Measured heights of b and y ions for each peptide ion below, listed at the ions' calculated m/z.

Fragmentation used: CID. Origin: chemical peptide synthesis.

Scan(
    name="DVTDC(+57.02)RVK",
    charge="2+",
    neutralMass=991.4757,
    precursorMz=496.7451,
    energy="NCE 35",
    mzs=[147.113, 215.103, 246.181, 281.660, 316.150, 339.174, 374.158, 389.697, 402.282, 423.692, 431.177, 439.232, 562.313, 591.208, 677.340, 747.309, 778.388, 846.377, 877.456],
    intensities=[2, 17, 2, 10, 6, 2, 1, 100, 3, 2, 10, 55, 45, 1, 25, 5, 58, 15, 1],
    assignment=["y1+", "b2+", "y2+", "y4++", "b3+", "y5++", "b6++", "y6++", "y3+", "b7++", "b4+", "y7++", "y4+", "b5+", "y5+", "b6+", "y6+", "b7+", "y7+"]
)

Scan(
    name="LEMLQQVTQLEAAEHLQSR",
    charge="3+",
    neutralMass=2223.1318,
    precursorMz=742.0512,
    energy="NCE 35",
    mzs=[243.134, 252.150, 262.151, 320.680, 374.174, 385.201, 390.210, 456.238, 487.258, 503.294, 520.760, 577.302, 615.317, 640.353, 641.331, 691.855, 769.395, 805.418, 840.432, 842.444, 869.448, 911.469, 925.990, 943.492, 991.510, 1025.517, 1040.512, 1056.031, 1071.550, 1153.596, 1184.634, 1281.655, 1313.677, 1382.702, 1384.714, 1584.794, 1850.972],
    intensities=[11, 1, 1, 1, 11, 1, 1, 2, 6, 2, 2, 5, 6, 4, 5, 33, 2, 32, 3, 6, 74, 3, 51, 1, 100, 1, 2, 7, 1, 2, 1, 1, 1, 1, 1, 1, 1],
    assignment=["b2+", "y4++", "y2+", "y5++", "b3+", "y6++", "y3+", "y8++", "b4+", "y4+", "y9++", "y10++", "b5+", "y5+", "y11++", "y12++", "y6+", "y14++", "y7+", "b7+", "y15++", "y8+", "y16++", "b8+", "y17++", "b18++", "y9+", "y18++", "b9+", "y10+", "b10+", "y11+", "b11+", "y12+", "b12+", "b14+", "y16+"]
)

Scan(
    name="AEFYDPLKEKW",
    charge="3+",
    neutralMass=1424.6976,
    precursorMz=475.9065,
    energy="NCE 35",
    mzs=[167.100, 201.087, 205.097, 295.668, 333.192, 348.155, 352.211, 400.737, 458.250, 462.235, 482.742, 511.219, 539.782, 547.264, 590.330, 611.311, 613.316, 626.246, 677.838, 703.414, 723.298, 800.466, 836.383, 915.493, 964.477, 1078.557, 1093.520, 1225.625],
    intensities=[1, 8, 1, 1, 1, 1, 1, 4, 3, 1, 1, 1, 9, 1, 1, 1, 100, 1, 4, 1, 1, 1, 1, 1, 1, 1, 1, 1],
    assignment=["y2++", "b2+", "y1+", "y4++", "y2+", "b3+", "y5++", "y6++", "y7++", "y3+", "b8++", "b4+", "y8++", "b9++", "y4+", "b10++", "y9++", "b5+", "y10++", "y5+", "b6+", "y6+", "b7+", "y7+", "b8+", "y8+", "b9+", "y9+"]
)

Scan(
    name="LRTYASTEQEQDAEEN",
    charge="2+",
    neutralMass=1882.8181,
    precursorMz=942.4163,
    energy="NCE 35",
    mzs=[371.240, 391.146, 462.183, 534.303, 577.210, 605.341, 692.373, 705.269, 711.828, 747.347, 793.420, 811.868, 834.311, 876.390, 922.463, 962.370, 1050.521, 1091.412, 1179.564, 1192.460, 1279.492, 1307.623, 1350.529, 1422.650, 1493.687, 1513.593, 1614.640, 1622.729],
    intensities=[2, 8, 5, 17, 13, 32, 16, 13, 11, 12, 27, 45, 11, 100, 43, 11, 41, 8, 44, 7, 15, 37, 9, 20, 26, 4, 6, 19],
    assignment=["b3+", "y3+", "y4+", "b4+", "y5+", "b5+", "b6+", "y6+", "b12++", "b13++", "b7+", "b14++", "y7+", "b15++", "b8+", "y8+", "b9+", "y9+", "b10+", "y10+", "y11+", "b11+", "y12+", "b12+", "b13+", "y13+", "y14+", "b14+"]
)

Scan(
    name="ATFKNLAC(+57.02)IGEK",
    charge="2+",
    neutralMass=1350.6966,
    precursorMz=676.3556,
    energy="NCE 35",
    mzs=[276.155, 320.160, 333.177, 338.195, 339.168, 395.710, 446.261, 448.255, 452.731, 510.271, 516.779, 562.298, 590.313, 603.303, 606.292, 640.837, 746.420, 790.413, 904.456, 906.450, 1019.534, 1032.551, 1076.556, 1179.619, 1205.598],
    intensities=[17, 1, 22, 1, 1, 1, 14, 5, 1, 1, 12, 9, 46, 1, 23, 6, 8, 31, 100, 9, 15, 14, 3, 7, 13],
    assignment=["y2+", "b3+", "y3+", "b6++", "y6++", "y7++", "y4+", "b4+", "y8++", "b9++", "y9++", "b5+", "y10++", "b11++", "y5+", "y11++", "b7+", "y7+", "y8+", "b8+", "b9+", "y9+", "b10+", "y10+", "b11+"]
)